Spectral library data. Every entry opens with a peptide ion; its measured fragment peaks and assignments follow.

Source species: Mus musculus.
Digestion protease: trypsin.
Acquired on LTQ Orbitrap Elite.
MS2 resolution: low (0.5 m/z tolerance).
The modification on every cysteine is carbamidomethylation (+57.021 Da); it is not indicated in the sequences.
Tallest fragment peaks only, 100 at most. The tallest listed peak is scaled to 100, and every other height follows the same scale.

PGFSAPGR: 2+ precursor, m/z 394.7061
692.3/15 [y7 isotope]  691.3/55 [y7]  690.3/13
689.4/36  673.6/7  635.3/15 [y6 isotope]
634.3/54 [y6]  633.4/10  632.3/35
576.4/7  558.5/7  557.6/12
546.4/7  545.4/11  540.7/12
539.7/9  535.8/34  534.8/96
533.9/22  533.2/22  526.4/16
525.7/14  524.9/7  520.5/12
517.5/7  504.5/11  503.4/7
492.1/48  491.3/90  488.4/16 [y5 isotope]
487.4/100 [y5]  486.1/13  482.5/43
476.4/21  474.0/7  463.9/9
461.1/11  460.2/16 [b5]  458.9/9
455.8/10  452.7/7  442.3/16
438.4/19  432.2/12  430.0/9
418.3/6  400.4/22  388.6/8
388.0/19  385.8/87 [p-H2O++]  384.9/23
382.6/16  379.6/7  378.2/12
377.1/37  376.2/24  374.2/7
372.7/7  372.1/7 [b4-H2O isotope]  371.2/29 [b4-H2O]
367.3/8  366.2/14  365.1/10
362.6/8  361.2/7 [a4]  359.2/8
354.2/12  353.0/7  351.1/11
350.1/10  348.0/8  345.0/11
343.9/10  337.9/8  337.0/9
331.2/7  330.1/10  329.2/58 [y3]
323.3/11  321.3/10  317.6/12
309.6/9  308.6/12  306.2/7
303.1/10  302.1/40 [b3]  300.4/8
289.2/9  266.2/8  245.0/9
214.3/6  201.3/11  198.9/11
175.3/7  171.3/13  157.0/11
155.0/48 [b2]  136.1/15  127.1/9 [a2]
120.1/12 [immonium F]
Match probability: 0.99

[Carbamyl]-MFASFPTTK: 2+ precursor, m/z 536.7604
969.6/2  898.6/13 [y8]  880.4/3
753.5/6  751.9/18  751.1/4
742.6/2  741.4/3  733.3/3
703.8/3  692.1/6  690.8/11
684.2/2  683.5/3  681.8/2
681.1/2  680.4/25 [y6]  676.3/3
670.2/4  663.9/3  656.7/3
647.2/4  643.3/2  638.9/3
633.9/15  628.7/3  627.2/4
625.7/5  612.6/3  611.1/10
609.2/15 [b5-H2O]  606.9/5  601.9/2
600.7/10  599.7/3  595.9/3
594.9/3  593.4/22 [y5]  588.4/3
587.4/4  586.4/6  581.1/3
580.0/5  571.4/3  557.7/4
528.6/5  527.8/34 [p-H2O++]  527.1/12
526.4/4  525.1/6  524.2/4
522.4/3  521.6/3  520.9/3
520.2/27  519.1/100  518.3/11
516.2/6  515.3/36  514.5/3
512.3/5  509.3/6  508.4/5
507.7/5  507.1/5  506.1/3
504.1/25  503.1/69  502.2/5
493.1/3  492.0/5  488.6/3
485.2/2  483.0/3  480.2/13 [b4]
479.2/4  472.6/3  465.1/3
462.2/4  451.3/3  450.5/3
449.6/6  446.3/19 [y4]  440.6/3
438.4/2  437.1/5  424.3/4
423.4/3  422.1/2  415.1/3
393.1/20 [b3]  389.2/3  377.4/5
371.5/6  341.1/4  322.1/14 [b2]
299.0/5  282.0/13  281.0/79
175.0/5 [b1]
Match probability: 0.90